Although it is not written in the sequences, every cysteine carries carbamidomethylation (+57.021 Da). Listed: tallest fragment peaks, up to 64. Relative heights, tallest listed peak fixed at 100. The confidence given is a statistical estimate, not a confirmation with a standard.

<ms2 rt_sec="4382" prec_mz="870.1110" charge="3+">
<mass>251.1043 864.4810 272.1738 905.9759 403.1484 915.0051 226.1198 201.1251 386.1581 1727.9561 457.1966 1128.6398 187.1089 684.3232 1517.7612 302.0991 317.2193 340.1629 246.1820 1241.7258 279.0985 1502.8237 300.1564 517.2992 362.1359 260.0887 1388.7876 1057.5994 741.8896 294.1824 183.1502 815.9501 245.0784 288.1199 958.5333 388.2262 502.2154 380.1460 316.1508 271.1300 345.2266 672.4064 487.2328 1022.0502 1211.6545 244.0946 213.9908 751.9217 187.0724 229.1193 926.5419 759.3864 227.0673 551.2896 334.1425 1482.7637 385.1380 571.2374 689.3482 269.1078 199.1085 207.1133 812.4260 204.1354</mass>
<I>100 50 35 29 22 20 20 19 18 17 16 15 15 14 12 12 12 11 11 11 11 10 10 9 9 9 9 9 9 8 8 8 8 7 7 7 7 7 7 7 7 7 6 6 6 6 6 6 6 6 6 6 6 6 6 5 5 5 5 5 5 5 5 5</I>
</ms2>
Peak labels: y2 246.1820 | y3 317.2193 | y5 517.2992 | y7 689.3482 | y9 958.5333 | y10 1057.5994 | y11 1128.6398 | y12 1241.7258 | y13 1388.7876 | y14 1502.8237 | y14++ 751.9217 | y15++ 815.9501 | y16 1727.9561 | y16++ 864.4810 | y17++ 915.0051 | y19++ 1022.0502 | b2 279.0985 | b3 380.1460 | b3-H2O 362.1359 | a2 251.1043 | GE internal 187.0724 | TP internal 199.1085 | VT internal 201.1251 | PQ internal 226.1198 | ED-H2O internal 227.0673 | GDA internal 244.0946 | ED internal 245.0784 | TGE internal 288.1199 | EAV internal 300.1564 | GED internal 302.0991 | DVT internal 316.1508 | PQN internal 340.1629 | TGED internal 403.1484 | PQNF internal 487.2328
Top hit: DYTGEDVTPQNFLAVLRGDAEAVK - 0.99
Elemental formula: C114H178N30O40; Monoisotopic mass: 2607.2817 Da; Mass error: +11.3 ppm; Share of listed intensity explained: 63%; Bonds covered: 16 of 23; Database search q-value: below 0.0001; Protein match: Legumain (LGMN, Q99538); Location: 102-125; Measured neutral mass: 2607.311 Da; Residues whose order the peaks leave open: D1-Y2, G4-E5, D6-V7, L16-R17, G18-D19, A20-E21, V23-K24

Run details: This sample is of Homo sapiens origin. Recorded for this sample: strain: MDA-MB-231; material: conditioned medium (secretome); health: breast cancer; time: 48 h conditioning. The peptides come from proteins digested with trypsin. Measured on Q Exactive HF.